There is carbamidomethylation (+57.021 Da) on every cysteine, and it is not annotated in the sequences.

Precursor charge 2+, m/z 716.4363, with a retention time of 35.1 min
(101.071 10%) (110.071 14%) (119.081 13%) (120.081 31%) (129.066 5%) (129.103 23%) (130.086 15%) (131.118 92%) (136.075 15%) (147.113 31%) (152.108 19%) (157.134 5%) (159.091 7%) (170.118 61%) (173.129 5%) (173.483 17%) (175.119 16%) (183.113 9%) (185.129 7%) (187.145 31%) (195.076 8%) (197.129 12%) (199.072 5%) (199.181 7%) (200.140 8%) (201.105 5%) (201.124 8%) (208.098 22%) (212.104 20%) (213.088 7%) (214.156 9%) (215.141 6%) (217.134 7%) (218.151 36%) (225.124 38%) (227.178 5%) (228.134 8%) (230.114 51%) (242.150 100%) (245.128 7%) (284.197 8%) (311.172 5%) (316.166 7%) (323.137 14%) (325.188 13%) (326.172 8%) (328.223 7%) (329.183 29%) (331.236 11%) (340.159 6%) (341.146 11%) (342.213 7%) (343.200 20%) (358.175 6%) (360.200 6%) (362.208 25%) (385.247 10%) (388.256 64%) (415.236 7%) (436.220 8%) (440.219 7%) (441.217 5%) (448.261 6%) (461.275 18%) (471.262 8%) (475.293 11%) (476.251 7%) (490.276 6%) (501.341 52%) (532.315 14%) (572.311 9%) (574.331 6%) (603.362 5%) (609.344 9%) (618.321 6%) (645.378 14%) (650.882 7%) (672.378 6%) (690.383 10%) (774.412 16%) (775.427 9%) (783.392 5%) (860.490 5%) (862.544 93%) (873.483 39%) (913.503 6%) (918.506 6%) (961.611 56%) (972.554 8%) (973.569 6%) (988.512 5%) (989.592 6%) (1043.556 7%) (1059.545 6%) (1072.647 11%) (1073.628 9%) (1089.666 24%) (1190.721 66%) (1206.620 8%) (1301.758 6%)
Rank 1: LQTQVFK[+86.0368]LGLAK
ID confidence: 0.90
PTMs: hydroxyisobutyrylation on K7; Molecular formula: C67H114N16O18; Species: Mus musculus; Precursor neutral mass: 1430.858 Da; Order not fixed by the main ion series: L1-Q2, F6-K7
Matched peaks: 147.113 y1, 218.151 y2, 331.236 y3, 388.256 y4, 501.341 y5, 862.544 y7, 961.611 y8, 1089.666 y9, 1190.721 y10, 242.150 b2, 343.200 b3, 471.262 b4, 129.103 y1-H2O, 130.086 y1-NH3, 200.140 y2-H2O, 201.124 y2-NH3, 1072.647 y9-NH3, 1301.758 y11-NH3, 650.882 y11-H2O^2, 225.124 b2-NH3, 325.188 b3-H2O, 326.172 b3-NH3, 214.156 a2, 157.134 int(LA-CO), 185.129 int(LA), 212.104 int(QT-H2O), 228.134 int(QV), 230.114 int(QT), 284.197 int(LGL), 311.172 int(TQV-H2O), 328.223 int(K[+86.0368]L), 329.183 int(TQV), 358.175 int(QTQ), 362.208 int(FK[+86.0368]), 385.247 int(K[+86.0368]LG), 461.275 int(VFK[+86.0368]), 475.293 int(FK[+86.0368]L), 476.251 int(TQVF), 532.315 int(FK[+86.0368]LG), 101.071 immonium Q, 120.081 immonium F

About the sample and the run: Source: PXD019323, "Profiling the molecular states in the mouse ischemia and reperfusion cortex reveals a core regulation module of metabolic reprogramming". The sample was sourced from Mus musculus. The enzyme used for digestion was trypsin. Data were collected with HCD fragmentation on Q Exactive Plus.